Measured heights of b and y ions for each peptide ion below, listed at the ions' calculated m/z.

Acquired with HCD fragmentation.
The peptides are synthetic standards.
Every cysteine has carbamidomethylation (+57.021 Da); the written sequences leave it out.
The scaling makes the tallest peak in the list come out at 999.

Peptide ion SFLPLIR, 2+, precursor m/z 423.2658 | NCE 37
  175.119/349 <y1>
  235.108/315 <b2>
  249.674/163 <y4^2+>
  288.203/123 <y2>
  306.216/9 <y5^2+>
  401.287/161 <y3>
  498.340/999 <y4>
  611.424/271 <y5>
  758.492/7 <y6>

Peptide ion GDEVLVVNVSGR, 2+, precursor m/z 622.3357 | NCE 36
  173.056/403 <b2>
  175.119/106 <y1>
  232.140/70 <y2>
  302.098/605 <b3>
  319.172/102 <y3>
  401.167/224 <b4>
  418.241/88 <y4>
  514.251/63 <b5>
  532.284/349 <y5>
  613.319/36 <b6>
  631.352/809 <y6>
  730.421/909 <y7>
  843.505/999 <y8>
  942.573/132 <y9>
  1071.616/22 <y10>

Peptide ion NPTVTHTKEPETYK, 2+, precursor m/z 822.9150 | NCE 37
  147.113/330 <y1>
  212.103/407 <b2>
  310.176/350 <y2>
  313.151/129 <b3>
  411.224/264 <y3>
  637.319/999 <y5>
  717.367/135 <y12^2+>
  765.894/183 <y13^2+>
  766.362/220 <y6>
  894.457/187 <y7>
  995.504/259 <y8>
  1132.563/332 <y9>
  1233.611/409 <y10>

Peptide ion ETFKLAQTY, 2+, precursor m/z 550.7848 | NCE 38
  182.081/999 <y1>
  231.098/80 <b2>
  283.129/490 <y2>
  310.176/10 <b5^2+>
  378.166/19 <b3>
  411.187/10 <y3>
  506.261/32 <b4>
  595.309/6 <y5>
  619.345/76 <b5>
  690.382/91 <b6>
  723.404/38 <y6>
  818.441/22 <b7>
  870.472/29 <y7>
  919.488/5 <b8>

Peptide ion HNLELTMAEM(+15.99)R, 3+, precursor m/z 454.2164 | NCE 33
  175.119/397 <y1>
  252.109/521 <b2>
  261.621/49 <y4^2+>
  304.164/60 <b5^2+>
  322.154/227 <y2>
  327.141/67 <y5^2+>
  354.687/104 <b6^2+>
  365.193/360 <b3>
  451.197/347 <y3>
  494.236/999 <b4>
  522.234/936 <y4>
  607.320/487 <b5>
  653.275/420 <y5>
  708.367/180 <b6>
  754.322/135 <y6>

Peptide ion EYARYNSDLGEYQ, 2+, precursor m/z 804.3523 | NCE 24
  147.076/548 <y1>
  293.113/109 <b2>
  310.140/999 <y2>
  364.150/9 <b3>
  439.182/34 <y3>
  496.204/136 <y4>
  500.212/15 <b8^2+>
  520.251/45 <b4>
  556.754/29 <b9^2+>
  585.265/60 <b10^2+>
  609.288/64 <y5>
  649.786/175 <b11^2+>
  658.299/5 <y11^2+>
  683.315/36 <b5>
  724.315/19 <y6>
  731.318/68 <b12^2+>
  739.831/5 <y12^2+>
  797.358/85 <b6>
  811.347/27 <y7>
  884.390/50 <b7>
  925.390/10 <y8>
  999.417/175 <b8>
  1088.453/10 <y9>
  1112.501/320 <b9>
  1169.522/139 <b10>
  1244.554/19 <y10>
  1298.565/881 <b11>
  1315.591/39 <y11>
  1461.628/349 <b12>

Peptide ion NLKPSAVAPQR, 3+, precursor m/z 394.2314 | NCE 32
  175.119/255 <y1>
  200.619/347 <y3^2+>
  228.134/70 <b2>
  236.137/25 <y4^2+>
  303.178/144 <y2>
  321.190/10 <y6^2+>
  356.229/47 <b3>
  400.230/999 <y3>
  413.233/17 <y8^2+>
  471.267/574 <y4>
  477.280/11 <y9^2+>
  540.314/29 <b5>
  570.336/121 <y5>
  611.351/381 <b6>
  641.373/27 <y6>
  710.420/111 <b7>
  728.405/39 <y7>
  781.457/4 <b8>
  825.458/52 <y8>

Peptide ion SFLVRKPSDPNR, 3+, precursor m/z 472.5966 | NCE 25
  175.119/15 <y1>
  193.611/7 <y3^2+>
  235.108/194 <b2>
  302.184/2 <b5^2+>
  343.167/54 <y6^2+>
  348.192/36 <b3>
  366.232/2 <b6^2+>
  386.215/316 <y3>
  407.214/7 <y7^2+>
  414.758/9 <b7^2+>
  447.260/3 <b4>
  458.274/4 <b8^2+>
  485.265/52 <y8^2+>
  501.242/17 <y4>
  515.788/144 <b9^2+>
  534.799/296 <y9^2+>
  588.274/22 <y5>
  591.341/999 <y10^2+>
  603.361/6 <b5>
  621.336/8 <b11^2+>
  664.875/52 <y11^2+>
  685.326/32 <y6>
  731.456/37 <b6>
  813.421/6 <y7>
  1030.568/2 <b9>

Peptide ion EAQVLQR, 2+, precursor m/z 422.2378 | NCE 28
  175.119/342 <y1>
  303.178/435 <y2>
  329.146/87 <b3>
  416.262/999 <y3>
  515.330/610 <y4>
  643.389/372 <y5>
  714.426/56 <y6>

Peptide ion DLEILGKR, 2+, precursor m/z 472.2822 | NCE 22
  175.119/129 <y1>
  229.118/744 <b2>
  293.705/66 <y5^2+>
  303.214/43 <y2>
  358.161/879 <b3>
  358.227/686 <y6^2+>
  360.235/669 <y3>
  414.769/639 <y7^2+>
  471.245/479 <b4>
  473.319/999 <y4>
  584.329/124 <b5>
  586.404/858 <y5>
  641.350/24 <b6>
  715.446/914 <y6>
  769.445/14 <b7>